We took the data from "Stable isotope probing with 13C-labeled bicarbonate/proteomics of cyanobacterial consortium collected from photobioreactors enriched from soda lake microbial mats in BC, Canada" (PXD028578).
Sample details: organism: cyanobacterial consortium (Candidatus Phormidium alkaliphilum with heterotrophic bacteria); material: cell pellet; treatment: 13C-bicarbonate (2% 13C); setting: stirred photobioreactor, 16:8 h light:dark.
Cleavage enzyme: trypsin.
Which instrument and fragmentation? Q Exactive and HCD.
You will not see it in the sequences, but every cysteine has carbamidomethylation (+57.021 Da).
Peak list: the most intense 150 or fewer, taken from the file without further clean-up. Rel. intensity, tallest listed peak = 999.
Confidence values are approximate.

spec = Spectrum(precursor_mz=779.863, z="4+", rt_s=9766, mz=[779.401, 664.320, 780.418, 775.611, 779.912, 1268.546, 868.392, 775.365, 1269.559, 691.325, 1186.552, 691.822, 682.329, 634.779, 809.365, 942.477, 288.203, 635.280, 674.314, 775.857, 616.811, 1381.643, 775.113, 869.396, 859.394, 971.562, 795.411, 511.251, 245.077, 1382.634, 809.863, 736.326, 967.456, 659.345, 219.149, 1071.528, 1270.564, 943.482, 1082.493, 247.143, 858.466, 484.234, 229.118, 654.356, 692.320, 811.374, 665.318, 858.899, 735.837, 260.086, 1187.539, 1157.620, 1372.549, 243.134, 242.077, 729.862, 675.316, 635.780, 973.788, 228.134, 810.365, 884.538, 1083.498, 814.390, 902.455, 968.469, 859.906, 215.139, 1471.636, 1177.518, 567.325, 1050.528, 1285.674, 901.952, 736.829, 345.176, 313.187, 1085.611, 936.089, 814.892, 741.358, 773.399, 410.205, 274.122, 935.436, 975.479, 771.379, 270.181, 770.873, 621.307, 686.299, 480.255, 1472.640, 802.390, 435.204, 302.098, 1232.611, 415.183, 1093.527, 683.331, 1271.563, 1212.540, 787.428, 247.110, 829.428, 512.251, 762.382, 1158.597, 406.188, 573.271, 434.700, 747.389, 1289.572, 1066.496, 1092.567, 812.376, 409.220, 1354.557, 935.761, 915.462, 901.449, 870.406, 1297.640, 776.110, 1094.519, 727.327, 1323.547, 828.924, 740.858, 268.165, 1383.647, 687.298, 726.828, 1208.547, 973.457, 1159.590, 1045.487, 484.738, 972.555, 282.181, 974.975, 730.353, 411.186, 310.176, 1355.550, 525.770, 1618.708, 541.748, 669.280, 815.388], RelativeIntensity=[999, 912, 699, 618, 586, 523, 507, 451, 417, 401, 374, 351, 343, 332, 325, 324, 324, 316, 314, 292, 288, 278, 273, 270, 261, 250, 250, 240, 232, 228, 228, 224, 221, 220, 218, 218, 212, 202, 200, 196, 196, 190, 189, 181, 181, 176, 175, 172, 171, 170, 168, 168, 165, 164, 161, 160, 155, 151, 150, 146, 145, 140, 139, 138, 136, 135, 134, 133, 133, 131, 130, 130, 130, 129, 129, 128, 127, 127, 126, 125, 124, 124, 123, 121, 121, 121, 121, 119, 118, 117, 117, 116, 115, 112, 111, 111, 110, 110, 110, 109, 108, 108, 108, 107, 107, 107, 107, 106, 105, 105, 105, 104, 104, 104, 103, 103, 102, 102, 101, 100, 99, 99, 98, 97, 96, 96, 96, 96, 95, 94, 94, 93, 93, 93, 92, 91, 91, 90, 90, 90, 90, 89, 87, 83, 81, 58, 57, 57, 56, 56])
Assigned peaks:
310.18	y2
511.25	y5
674.31	y6
811.37	y7
406.19	y7^2+
868.39	y8
434.70	y8^2+
967.46	y9
484.23	y9^2+
1082.49	y10
541.75	y10^2+
1268.55	y12
634.78	y12^2+
1381.64	y13
691.33	y13^2+
740.86	y14^2+
814.39	y15^2+
411.19	b4-H2O
669.28	b6-H2O
1372.55	b12-H2O
1471.64	b13-H2O
736.33	b13-H2O^2+
1618.71	b14-H2O
859.39	b15-H2O^2+
775.37	precursor-H2O^4+
775.61	precursor-NH3^4+
270.18	internal VLG
302.10	internal GED
415.18	internal LGED
435.20	y8^2+ iso1
484.74	y9^2+ iso1
512.25	y5 iso1
635.28	y12^2+ iso1
635.78	y12^2+ iso2
675.32	y6 iso1
691.82	y13^2+ iso1
692.32	y13^2+ iso2
736.83	b13-H2O^2+ iso1
741.36	y14^2+ iso1
775.86	precursor-NH3^4+ iso1
776.11	precursor-NH3^4+ iso2
812.38	y7 iso1
814.89	y15^2+ iso1
815.39	y15^2+ iso2
869.40	y8 iso1
870.41	y8 iso2
1083.50	y10 iso1
1269.56	y12 iso1
1270.56	y12 iso2
1271.56	y12 iso3
1382.63	y13 iso1
1383.65	y13 iso2
1472.64	b13-H2O iso1
Ranking: {"EAIDEEMARDETVFVLGEDVGHYGGSYK": "90%"}
Modifications: none
Chemical formula: C135H202N34O49S
Theoretical neutral mass: 3115.4081 Da
Share of listed intensity explained: 38%
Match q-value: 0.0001
Precursor neutral mass: 3115.423 Da
Stretches of unproven order: E1-V13, G17-E18, G24-S26, Y27-K28